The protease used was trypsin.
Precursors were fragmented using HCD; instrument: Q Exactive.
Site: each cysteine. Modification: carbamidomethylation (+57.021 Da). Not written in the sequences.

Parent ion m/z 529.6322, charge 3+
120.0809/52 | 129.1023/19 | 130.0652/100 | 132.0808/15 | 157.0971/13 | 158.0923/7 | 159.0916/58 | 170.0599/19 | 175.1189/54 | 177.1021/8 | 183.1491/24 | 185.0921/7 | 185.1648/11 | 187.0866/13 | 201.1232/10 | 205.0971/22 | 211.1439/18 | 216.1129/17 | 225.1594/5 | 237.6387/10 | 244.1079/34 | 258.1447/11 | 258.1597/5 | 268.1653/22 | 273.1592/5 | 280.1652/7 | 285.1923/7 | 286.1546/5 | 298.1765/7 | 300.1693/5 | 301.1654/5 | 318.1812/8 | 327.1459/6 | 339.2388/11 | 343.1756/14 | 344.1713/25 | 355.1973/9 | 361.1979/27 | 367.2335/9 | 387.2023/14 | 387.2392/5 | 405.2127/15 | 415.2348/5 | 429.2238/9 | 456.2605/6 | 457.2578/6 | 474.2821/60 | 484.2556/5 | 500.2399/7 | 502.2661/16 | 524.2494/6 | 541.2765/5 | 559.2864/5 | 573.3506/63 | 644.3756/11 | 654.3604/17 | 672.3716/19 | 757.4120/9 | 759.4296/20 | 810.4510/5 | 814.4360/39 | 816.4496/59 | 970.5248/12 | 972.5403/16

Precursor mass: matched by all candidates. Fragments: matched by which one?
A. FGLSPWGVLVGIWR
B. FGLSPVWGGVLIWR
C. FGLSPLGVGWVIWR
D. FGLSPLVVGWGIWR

Answer C: FGLSPLGVGWVIWR.

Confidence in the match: 0.99
Peak annotations: 175.1189 (y1), 361.1979 (y2), 474.2821 (y3), 573.3506 (y4), 759.4296 (y5), 816.4496 (y6), 972.5403 (y8), 205.0971 (b2), 318.1812 (b3), 405.2127 (b4), 502.2661 (b5), 672.3716 (b7), 158.0923 (y1-NH3), 344.1713 (y2-NH3), 457.2578 (y3-NH3), 187.0866 (b2-H2O), 300.1693 (b3-H2O), 387.2023 (b4-H2O), 484.2556 (b5-H2O), 654.3604 (b7-H2O), 810.4510 (b9-H2O), 177.1021 (a2), 644.3756 (a7), 129.1023 (internal-GV-CO), 157.0971 (internal-GV), 183.1491 (internal-PL-CO), 185.0921 (internal-SP), 201.1232 (internal-LS), 211.1439 (internal-PL), 216.1129 (internal-GW-CO), 244.1079 (internal-GW), 258.1447 (internal-GLS), 258.1597 (internal-WV-CO), 268.1653 (internal-PLG), 280.1652 (internal-LSP-H2O), 286.1546 (internal-WV), 298.1765 (internal-LSP), 343.1756 (internal-VGW), 355.1973 (internal-GLSP), 367.2335 (internal-PLGV), 456.2605 (internal-GWVI), 120.0809 (imm F), 159.0916 (imm W)